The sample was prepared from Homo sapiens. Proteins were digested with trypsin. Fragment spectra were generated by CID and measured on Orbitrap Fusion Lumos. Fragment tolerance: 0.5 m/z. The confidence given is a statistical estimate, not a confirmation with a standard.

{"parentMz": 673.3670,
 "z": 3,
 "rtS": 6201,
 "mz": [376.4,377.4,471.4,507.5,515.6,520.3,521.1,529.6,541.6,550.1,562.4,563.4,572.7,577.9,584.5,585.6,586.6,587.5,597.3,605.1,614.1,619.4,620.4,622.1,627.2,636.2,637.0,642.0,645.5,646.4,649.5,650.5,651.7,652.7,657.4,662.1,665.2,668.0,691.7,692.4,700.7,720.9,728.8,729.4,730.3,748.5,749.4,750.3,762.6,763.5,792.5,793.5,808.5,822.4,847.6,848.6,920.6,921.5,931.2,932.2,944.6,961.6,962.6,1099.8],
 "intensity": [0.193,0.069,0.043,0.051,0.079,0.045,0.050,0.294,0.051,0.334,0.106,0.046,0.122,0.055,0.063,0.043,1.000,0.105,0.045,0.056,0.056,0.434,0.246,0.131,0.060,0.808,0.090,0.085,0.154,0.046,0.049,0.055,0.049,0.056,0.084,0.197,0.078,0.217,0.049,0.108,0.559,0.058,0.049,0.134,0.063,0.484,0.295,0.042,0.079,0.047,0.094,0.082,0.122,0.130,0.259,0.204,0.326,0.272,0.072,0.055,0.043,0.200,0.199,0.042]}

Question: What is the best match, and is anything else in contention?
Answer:
1) [TMT6plex]-AGSSIFQHNVEGWK[TMT6plex] - confident, 99%

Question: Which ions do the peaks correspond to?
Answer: b_9++ (586.6) | b_10++ (636.2) | b_11++ (700.7) | y_4+ (748.5) | y_3+ (619.4) | y_7++ (550.1) | b_7+ (920.6) | y_4+ isotope (749.4) | b_8++ (529.6) | y_5+ (847.6) | y_6+ (961.6) | y_1+ (376.4) | b_5+ (645.5) | y_2+ (562.4) | b_6+ (792.5) | y_1+ isotope (377.4) | y_8++ (614.1) | y_2+ isotope (563.4) | b_5+ isotope (646.4) | y_6-NH3+ (944.6)

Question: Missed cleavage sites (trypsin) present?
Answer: No missed cleavages.

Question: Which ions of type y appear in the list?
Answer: y1, y2, y3, y4, y5, y6, y7 and y8.

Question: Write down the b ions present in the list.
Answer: b5, b6, b7, b8, b9, b10 and b11.